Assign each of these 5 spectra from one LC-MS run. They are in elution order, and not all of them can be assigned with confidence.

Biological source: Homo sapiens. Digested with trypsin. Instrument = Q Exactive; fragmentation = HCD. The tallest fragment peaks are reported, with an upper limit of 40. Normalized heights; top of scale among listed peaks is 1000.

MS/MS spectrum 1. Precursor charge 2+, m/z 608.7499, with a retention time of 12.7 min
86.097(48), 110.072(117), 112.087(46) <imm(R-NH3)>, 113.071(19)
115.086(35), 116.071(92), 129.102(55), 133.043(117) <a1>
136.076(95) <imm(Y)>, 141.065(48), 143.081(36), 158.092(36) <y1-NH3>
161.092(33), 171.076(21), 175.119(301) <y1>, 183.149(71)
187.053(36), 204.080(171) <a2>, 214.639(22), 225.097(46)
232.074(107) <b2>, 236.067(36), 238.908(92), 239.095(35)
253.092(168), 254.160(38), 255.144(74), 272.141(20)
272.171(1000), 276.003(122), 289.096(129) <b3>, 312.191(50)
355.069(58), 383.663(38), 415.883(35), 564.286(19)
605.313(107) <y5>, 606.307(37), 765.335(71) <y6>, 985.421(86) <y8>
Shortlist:
- C(cam)AGYC(cam)PTMTR (confidence 0.99)

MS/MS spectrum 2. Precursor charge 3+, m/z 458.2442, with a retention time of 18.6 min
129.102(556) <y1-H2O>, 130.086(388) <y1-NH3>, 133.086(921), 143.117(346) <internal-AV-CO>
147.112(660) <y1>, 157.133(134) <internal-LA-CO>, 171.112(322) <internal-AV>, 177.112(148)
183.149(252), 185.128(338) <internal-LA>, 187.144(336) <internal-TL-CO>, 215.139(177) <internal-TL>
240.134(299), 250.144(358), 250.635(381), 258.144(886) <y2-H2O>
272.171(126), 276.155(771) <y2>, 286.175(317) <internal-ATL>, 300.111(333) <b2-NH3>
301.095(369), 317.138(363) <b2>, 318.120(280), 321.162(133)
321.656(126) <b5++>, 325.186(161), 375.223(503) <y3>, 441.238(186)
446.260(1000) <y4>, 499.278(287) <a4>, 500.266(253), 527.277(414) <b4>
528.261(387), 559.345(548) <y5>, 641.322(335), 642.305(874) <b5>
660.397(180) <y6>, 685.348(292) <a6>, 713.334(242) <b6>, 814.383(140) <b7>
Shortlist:
- C(cam)RPIN(deam)ATLAVEK (confidence 0.90)

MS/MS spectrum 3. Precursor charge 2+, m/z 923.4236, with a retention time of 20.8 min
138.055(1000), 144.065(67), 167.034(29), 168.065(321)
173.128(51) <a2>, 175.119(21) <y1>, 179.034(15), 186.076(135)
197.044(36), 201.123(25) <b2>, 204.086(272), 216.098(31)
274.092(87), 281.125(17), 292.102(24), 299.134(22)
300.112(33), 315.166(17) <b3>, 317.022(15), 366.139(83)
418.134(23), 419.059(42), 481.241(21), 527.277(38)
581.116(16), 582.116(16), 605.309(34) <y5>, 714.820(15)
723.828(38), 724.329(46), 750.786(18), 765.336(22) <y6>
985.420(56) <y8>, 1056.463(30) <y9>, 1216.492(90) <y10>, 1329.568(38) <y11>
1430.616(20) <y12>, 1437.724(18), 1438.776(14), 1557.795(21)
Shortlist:
- TVNTTIC(cam)AGYC(cam)PTMTR (confidence 0.90)

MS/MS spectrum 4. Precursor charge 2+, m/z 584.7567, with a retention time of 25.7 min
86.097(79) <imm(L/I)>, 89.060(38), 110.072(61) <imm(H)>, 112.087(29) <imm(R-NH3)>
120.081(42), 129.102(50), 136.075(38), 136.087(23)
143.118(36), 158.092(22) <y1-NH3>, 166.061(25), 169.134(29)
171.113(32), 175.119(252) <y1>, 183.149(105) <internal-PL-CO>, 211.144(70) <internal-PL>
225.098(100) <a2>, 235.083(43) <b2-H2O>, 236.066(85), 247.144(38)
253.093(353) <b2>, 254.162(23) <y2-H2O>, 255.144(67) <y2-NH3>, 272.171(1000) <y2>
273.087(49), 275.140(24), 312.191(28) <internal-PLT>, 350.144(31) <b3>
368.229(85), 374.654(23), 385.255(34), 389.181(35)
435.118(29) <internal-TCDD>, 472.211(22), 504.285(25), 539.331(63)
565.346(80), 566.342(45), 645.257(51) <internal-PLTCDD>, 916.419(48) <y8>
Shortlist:
- DHPLTCDDPR (confidence 0.65)

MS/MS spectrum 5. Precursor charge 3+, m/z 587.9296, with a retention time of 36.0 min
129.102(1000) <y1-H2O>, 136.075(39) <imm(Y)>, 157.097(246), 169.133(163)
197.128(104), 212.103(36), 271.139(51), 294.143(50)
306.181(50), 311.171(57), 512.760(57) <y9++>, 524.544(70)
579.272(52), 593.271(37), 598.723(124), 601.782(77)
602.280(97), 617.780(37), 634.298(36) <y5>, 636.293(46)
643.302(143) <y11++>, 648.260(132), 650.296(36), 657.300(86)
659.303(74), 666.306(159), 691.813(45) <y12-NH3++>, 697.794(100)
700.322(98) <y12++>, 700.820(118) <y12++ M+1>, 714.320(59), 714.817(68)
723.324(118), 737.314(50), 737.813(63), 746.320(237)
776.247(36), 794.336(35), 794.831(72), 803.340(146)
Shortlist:
- NSC(cam)NNFIYGGC(cam)RGNK as its M+1 isotope (confidence 0.55)